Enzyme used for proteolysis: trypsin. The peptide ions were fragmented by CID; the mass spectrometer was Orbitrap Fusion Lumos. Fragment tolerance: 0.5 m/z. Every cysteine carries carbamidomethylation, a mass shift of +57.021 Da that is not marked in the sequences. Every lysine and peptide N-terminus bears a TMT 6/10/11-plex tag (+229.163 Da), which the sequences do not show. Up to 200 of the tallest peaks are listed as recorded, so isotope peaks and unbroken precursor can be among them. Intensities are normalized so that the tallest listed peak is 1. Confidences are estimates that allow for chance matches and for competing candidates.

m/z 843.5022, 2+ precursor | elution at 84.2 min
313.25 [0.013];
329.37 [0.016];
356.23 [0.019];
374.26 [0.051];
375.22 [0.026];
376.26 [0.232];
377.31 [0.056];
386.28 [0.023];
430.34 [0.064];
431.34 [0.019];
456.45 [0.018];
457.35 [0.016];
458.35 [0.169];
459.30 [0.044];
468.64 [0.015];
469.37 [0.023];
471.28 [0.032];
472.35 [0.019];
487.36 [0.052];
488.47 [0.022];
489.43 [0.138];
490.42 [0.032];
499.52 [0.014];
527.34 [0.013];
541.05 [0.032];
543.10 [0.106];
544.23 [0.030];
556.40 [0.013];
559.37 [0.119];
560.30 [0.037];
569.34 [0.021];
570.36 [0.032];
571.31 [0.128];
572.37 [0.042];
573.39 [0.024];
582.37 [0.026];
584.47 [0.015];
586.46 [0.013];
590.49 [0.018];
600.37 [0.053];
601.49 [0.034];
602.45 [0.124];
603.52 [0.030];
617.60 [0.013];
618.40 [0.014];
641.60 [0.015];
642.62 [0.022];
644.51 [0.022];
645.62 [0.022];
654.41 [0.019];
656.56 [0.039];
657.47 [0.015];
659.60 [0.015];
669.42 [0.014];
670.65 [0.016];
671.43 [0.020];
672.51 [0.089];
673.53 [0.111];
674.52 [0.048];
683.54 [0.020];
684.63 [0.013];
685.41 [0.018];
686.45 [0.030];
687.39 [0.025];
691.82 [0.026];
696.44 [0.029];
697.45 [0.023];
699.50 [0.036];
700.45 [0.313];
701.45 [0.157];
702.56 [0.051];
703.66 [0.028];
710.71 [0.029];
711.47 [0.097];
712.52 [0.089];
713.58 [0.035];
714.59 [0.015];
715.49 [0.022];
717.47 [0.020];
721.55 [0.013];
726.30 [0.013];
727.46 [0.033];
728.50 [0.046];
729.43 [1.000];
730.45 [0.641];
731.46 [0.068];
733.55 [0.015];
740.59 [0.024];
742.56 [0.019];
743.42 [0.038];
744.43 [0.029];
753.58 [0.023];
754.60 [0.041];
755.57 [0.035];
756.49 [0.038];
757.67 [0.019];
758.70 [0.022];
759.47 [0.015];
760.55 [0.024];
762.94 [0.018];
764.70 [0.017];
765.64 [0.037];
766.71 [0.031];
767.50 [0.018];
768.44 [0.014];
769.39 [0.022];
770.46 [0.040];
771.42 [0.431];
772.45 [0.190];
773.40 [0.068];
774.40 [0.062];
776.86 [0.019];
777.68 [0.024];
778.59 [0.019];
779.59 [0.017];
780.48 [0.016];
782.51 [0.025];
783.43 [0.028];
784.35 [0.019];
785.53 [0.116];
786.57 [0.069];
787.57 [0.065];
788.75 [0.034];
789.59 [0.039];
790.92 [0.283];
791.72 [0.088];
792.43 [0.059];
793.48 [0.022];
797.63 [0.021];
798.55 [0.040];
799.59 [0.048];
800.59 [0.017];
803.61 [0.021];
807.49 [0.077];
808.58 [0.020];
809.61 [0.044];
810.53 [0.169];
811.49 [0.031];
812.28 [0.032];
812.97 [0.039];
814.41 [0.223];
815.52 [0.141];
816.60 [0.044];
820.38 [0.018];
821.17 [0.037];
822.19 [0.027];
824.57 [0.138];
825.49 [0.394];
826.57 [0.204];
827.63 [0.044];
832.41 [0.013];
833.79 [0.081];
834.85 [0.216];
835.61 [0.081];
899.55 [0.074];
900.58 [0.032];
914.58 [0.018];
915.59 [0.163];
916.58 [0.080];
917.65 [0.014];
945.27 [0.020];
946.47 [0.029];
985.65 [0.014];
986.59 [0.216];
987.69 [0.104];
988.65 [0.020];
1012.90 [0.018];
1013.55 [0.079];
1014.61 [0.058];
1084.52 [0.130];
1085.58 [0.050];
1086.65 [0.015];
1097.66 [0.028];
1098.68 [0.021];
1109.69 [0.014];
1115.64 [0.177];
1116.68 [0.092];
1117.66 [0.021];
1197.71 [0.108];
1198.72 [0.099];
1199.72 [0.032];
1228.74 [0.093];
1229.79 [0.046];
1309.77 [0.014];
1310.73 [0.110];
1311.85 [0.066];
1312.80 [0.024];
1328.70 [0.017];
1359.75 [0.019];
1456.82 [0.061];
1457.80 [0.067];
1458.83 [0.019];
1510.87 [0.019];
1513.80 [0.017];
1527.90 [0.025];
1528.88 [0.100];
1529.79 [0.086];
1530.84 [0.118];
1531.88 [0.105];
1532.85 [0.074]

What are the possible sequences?
PMLEAAGNALLK (prob. 0.99)

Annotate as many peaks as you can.
y1 (376.26) | y1 isotope (377.31) | a2 (430.34) | b2 (458.35) | b2 isotope (459.30) | y2 (489.43) | y2 isotope (490.42) | b3 (571.31) | b3 isotope (572.37) | y3 (602.45) | y3 isotope (603.52) | y4 (673.53) | y4 isotope (674.52) | b4 (700.45) | b4 isotope (701.45) | a5 (743.42) | y5-NH3 (770.46) | b5 (771.42) | b5 isotope (772.45) | a6 (814.41) | b7 (899.55) | b7 isotope (900.58) | y7 (915.59) | y7 isotope (916.58) | y8 (986.59) | y8 isotope (987.69) | b8 (1013.55) | b8 isotope (1014.61) | b9 (1084.52) | b9 isotope (1085.58) | y9-H2O (1097.66) | y9 (1115.64) | y9 isotope (1116.68) | b10 (1197.71) | b10 isotope (1198.72) | y10 (1228.74) | y10 isotope (1229.79) | b11 (1310.73) | b11 isotope (1311.85)